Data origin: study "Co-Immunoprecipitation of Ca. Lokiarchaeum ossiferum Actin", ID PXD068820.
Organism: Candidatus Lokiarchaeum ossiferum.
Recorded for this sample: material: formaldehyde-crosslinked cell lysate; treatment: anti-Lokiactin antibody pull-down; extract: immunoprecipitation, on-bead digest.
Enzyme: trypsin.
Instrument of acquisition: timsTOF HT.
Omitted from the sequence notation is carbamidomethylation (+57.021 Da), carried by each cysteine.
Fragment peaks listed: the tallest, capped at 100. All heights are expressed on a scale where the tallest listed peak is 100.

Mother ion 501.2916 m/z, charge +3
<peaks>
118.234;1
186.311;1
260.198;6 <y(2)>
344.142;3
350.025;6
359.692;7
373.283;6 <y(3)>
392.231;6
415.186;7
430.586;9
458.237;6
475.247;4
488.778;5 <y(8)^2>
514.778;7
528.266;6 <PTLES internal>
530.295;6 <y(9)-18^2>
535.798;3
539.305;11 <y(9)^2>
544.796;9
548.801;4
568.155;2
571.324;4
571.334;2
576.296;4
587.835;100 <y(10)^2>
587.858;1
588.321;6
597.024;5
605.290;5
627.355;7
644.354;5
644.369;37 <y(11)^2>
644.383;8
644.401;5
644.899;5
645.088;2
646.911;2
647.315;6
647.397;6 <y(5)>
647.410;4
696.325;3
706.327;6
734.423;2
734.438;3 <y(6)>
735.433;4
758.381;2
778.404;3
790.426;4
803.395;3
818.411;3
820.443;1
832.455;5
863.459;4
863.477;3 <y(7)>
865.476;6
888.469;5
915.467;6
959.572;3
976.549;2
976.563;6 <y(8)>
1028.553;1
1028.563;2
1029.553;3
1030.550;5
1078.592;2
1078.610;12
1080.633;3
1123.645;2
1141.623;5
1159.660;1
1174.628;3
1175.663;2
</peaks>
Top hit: TILPTLESHHIIK
Probability correct: 99%
Modifications: none | Formula: C69H116N18O19 | Calculated monoisotopic mass: 1500.8664 Da | Error: -8.9 ppm | Backbone bonds with an ion: 9 of 12 | From protein: Ribonuclease FAU-1 (NEF87_004668, A0ABY6HXX9)